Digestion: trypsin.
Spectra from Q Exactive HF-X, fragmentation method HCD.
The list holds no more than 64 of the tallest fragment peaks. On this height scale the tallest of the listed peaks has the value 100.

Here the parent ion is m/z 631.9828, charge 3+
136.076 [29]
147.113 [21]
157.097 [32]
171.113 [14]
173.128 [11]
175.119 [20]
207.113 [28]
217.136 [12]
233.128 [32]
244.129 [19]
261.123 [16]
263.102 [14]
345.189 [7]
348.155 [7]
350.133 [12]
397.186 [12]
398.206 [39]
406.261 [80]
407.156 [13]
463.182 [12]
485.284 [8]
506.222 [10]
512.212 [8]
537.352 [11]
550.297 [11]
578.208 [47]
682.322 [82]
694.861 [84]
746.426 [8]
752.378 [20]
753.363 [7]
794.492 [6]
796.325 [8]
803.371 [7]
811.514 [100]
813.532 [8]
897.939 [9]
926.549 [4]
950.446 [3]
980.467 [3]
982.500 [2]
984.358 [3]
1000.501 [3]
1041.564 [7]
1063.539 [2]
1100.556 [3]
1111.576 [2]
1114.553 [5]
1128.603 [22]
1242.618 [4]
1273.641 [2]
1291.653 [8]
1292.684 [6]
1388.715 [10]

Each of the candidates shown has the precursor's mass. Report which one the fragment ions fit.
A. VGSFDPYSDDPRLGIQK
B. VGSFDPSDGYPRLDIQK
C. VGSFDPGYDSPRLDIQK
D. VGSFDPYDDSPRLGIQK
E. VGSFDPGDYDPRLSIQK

Choice A, VGSFDPYSDDPRLGIQK.

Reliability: 99%
Fragment assignments:
m/z 136.076: imm(Y)
m/z 147.113: y1
m/z 157.097: b2
m/z 171.113: internal LG
m/z 233.128: internal PY-CO
m/z 244.129: b3
m/z 261.123: internal PY
m/z 263.102: internal FD
m/z 348.155: internal PYS
m/z 350.133: internal SFD
m/z 406.261: y7 2+
m/z 407.156: internal GSFD
m/z 463.182: internal DPYS
m/z 506.222: b5
m/z 537.352: internal PRLGI
m/z 578.208: internal PYSDD
m/z 694.861: y12 2+
m/z 752.378: y13 2+
m/z 794.492: y7-NH3
m/z 811.514: y7
m/z 897.939: y16 2+
m/z 926.549: y8
m/z 1041.564: y9
m/z 1111.576: y10-NH3
m/z 1128.603: y10
m/z 1273.641: y11-H2O
m/z 1291.653: y11
m/z 1388.715: y12